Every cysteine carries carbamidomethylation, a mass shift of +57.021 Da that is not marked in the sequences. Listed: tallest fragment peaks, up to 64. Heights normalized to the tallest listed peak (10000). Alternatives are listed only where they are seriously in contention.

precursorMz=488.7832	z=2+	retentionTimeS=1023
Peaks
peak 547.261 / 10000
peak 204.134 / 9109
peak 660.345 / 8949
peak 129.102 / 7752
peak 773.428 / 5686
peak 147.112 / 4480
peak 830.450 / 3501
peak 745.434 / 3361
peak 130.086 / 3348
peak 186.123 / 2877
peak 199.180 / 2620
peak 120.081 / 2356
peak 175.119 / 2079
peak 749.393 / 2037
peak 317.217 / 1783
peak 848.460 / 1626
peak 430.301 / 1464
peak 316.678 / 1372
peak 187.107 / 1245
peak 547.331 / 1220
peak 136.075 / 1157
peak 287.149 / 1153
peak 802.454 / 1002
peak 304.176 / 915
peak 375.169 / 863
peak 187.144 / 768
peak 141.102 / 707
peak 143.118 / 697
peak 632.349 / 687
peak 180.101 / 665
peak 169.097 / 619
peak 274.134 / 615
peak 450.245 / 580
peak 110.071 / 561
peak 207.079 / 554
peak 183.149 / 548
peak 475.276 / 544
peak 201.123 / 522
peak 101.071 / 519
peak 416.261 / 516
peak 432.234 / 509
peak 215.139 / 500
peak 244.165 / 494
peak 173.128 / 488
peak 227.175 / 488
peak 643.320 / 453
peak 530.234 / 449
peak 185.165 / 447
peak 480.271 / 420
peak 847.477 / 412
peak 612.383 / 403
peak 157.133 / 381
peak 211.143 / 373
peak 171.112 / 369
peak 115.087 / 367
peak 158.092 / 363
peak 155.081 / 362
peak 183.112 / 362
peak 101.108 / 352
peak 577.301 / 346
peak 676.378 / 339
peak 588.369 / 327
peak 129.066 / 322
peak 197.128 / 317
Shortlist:
1. FRQN[Deamidated]LLGK	fairly confident
Mods: deamidation on N4
Precursor error: +1.7 ppm
Backbone bonds with an ion: 6 of 7
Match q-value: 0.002
Neutral mass: 975.552 Da
Residues whose order the peaks leave open: F1-R2
Marked peaks: 101.071 Q immonium, 101.108 K immonium, 120.081 F immonium, 129.102 y1-18, 130.086 y1-17, 143.118 internal LG-28, 147.112 y1, 171.112 internal LG, 186.123 y2-18, 187.107 y2-17, 199.180 internal LL-28, 204.134 y2, 227.175 internal LL, 274.134 b4^2, 287.149 b2-17, 304.176 b2, 317.217 y3, 430.301 y4, 432.234 b3, 480.271 precursor-17^2, 530.234 b4-17, 547.261 b4, 632.349 a5, 643.320 b5-17, 660.345 b5, 745.434 a6, 773.428 b6, 802.454 a7, 830.450 b7

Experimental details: Recorded for this sample: organism: Homo sapiens; material: ancient dental calculus; protein fraction: insoluble (GuHCl). Cleavage enzyme: trypsin.